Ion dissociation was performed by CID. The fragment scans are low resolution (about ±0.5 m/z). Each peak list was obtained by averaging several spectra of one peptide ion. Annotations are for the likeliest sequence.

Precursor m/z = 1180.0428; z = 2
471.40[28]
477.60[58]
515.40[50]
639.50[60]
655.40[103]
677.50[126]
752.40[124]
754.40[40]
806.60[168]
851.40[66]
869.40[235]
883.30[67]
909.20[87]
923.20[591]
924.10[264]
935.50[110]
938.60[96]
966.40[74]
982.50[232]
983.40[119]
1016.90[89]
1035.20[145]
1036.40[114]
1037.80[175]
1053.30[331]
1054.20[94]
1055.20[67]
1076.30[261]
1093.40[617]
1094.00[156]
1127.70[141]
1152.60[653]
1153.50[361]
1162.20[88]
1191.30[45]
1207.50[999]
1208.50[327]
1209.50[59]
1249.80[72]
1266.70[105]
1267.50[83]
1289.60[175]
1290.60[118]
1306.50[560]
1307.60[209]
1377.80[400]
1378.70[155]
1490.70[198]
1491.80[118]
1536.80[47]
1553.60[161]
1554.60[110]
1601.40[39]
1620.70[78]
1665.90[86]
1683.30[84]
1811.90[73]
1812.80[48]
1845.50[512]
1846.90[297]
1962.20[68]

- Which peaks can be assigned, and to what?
  y7 = 677.50, y8 = 806.60, b8-18 = 851.40, b8 = 869.40, y18^2 = 923.20, y9 = 935.50, b9 = 982.50, b9 isotope = 983.40, y20^2 = 1016.90, b10 = 1053.30, b10 isotope = 1054.20, y11-17 = 1076.30, y11 = 1093.40, b11 = 1152.60, b11 isotope = 1153.50, y12 = 1207.50, y12 isotope = 1208.50, b12-17 = 1249.80, b12 = 1266.70, b12 isotope = 1267.50, y13-17 = 1289.60, y13-17 isotope = 1290.60, y13 = 1306.50, y13 isotope = 1307.60, y14 = 1377.80, y14 isotope = 1378.70, y15 = 1490.70, y15 isotope = 1491.80, b15-17 = 1536.80, b15 = 1553.60, b15 isotope = 1554.60, b17 = 1811.90, b17 isotope = 1812.80, y18 = 1845.50

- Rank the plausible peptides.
  * LVDADPEELAVNGTEEEAGDSAK | high, 99%

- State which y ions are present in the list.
  y7, y8, y9, y11, y12, y13, y14, y15, y18 and y20.

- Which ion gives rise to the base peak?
  The signal at m/z 1207.50 corresponds to y12, namely the last 12 residues (NGTEEEAGDSAK), charge 1+.

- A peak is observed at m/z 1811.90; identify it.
  The annotation at m/z 1811.90 is b17, which stands for the first 17 residues (LVDADPEELAVNGTEEE), charge 1+.

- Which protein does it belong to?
  Phosphatidylinositol 4-kinase stt4 (stt4, Q9USR3), residues 1589 to 1611.